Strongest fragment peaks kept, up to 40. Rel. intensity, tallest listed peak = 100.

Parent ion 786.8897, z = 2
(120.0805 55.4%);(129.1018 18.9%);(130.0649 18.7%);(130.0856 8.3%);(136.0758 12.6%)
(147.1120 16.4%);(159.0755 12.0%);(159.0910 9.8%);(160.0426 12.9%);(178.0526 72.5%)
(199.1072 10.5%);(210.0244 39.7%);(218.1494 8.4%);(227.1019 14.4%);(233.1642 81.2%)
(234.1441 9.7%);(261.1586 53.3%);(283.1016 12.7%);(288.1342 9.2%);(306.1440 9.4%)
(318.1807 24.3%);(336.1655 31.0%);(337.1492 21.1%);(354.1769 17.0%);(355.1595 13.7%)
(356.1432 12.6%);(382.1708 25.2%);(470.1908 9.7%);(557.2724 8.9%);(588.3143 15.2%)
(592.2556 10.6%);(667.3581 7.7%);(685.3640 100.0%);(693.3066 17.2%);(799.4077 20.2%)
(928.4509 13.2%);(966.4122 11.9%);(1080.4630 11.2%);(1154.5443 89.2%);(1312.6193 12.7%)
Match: IFGTPEENPPSWAK (confidence 99%)
Modified residues: none; Calculated monoisotopic mass: 1571.7620 Da; Mass error: +1.8 ppm; Matched intensity: 64%; Cleavages seen: 9 of 13; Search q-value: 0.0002; Taxon: Mus musculus; Measured neutral mass: 1571.765 Da; Cleavage: one end was not made by the enzyme
Explained peaks: y6 = 685.36 | y10 = 1154.54 | a2 = 233.16 | F immonium = 120.08 | b2 = 261.16 | b3 = 318.18 | y7 = 799.41 | y1-H2O = 129.10 | y1 = 147.11 | y5 = 588.31 | int(PE) = 227.10 | y8 = 928.45 | y12 = 1312.62 | int(PEE) = 356.14 | int(GT) = 159.08 | int(TP) = 199.11 | W immonium = 159.09 | int(PEEN) = 470.19 | int(FGT) = 306.14 | int(FGT-H2O) = 288.13 | y2 = 218.15 | y1-NH3 = 130.09 | y6-H2O = 667.36

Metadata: Source species: Mus musculus. The study examines how loss of the IQ-motif protein IQCN causes sperm head defects and fertilization failure. Calmodulin was immunoprecipitated from testes of wild-type and Iqcn knockout mice (two per group) and co-precipitated proteins were quantified label-free by LC-MS to find calmodulin-binding proteins altered by IQCN loss. Experimental condition: strain: C57BL/6J; material: testis; time: 8 weeks of age; extract: calmodulin immunoprecipitation eluate. Digestion: trypsin. Instrument of acquisition: Q Exactive HF. Multiply charged fragments may be listed at their singly charged m/z, since the data were charge-deconvoluted.